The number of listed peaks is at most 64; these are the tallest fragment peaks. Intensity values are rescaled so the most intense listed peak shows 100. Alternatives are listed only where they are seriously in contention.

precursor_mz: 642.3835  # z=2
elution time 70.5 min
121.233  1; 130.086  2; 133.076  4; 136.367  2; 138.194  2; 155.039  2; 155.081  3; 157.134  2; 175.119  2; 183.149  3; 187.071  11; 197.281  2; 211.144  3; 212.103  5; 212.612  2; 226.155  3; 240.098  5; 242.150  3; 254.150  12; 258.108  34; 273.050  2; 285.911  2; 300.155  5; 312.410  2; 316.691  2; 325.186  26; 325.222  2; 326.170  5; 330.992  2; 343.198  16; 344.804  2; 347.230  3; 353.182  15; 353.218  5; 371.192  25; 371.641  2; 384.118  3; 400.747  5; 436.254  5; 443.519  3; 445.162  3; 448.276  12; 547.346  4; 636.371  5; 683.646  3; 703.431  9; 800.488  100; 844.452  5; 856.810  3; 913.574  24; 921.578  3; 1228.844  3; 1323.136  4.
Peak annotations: {"800.488": "y8", "258.108": "b3", "371.192": "b4", "913.574": "y9", "343.198": "a4", "353.182": "b4-H2O", "254.150": "internal PGV", "448.276": "y4", "187.071": "b2", "703.431": "y7", "400.747": "y8(2+)", "240.098": "b3-H2O", "353.218": "internal PGVV", "547.346": "y5", "183.149": "internal LP-CO", "242.150": "internal GAI", "347.230": "y3", "155.081": "internal PG", "211.144": "internal LP", "130.086": "y1-NH3"}
Peptide: EGAILPGVVTSLK (99%)
Modified residues: none | Molecular formula: C58H102N14O18 | Theoretical neutral mass: 1282.7497 Da | Precursor mass error: +2.2 ppm | Explained intensity: 71% | Protein match: 30S ribosomal protein S1 (THSYN_06825, A0A2K8U535) | Location: 199-211 | Species: Candidatus Thiodictyon | Precursor neutral mass: 1282.752 Da | Order not fixed by the main ion series: E1-G2, G7-V8, S11-K13

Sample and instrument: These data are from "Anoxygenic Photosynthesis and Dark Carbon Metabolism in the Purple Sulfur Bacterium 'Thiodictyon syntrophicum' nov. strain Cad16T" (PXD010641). Organism(s): Candidatus Thiodictyon syntrophicum str. Cad16. Protein cleavage by trypsin. Note that the data were acquired on Q Exactive with HCD fragmentation.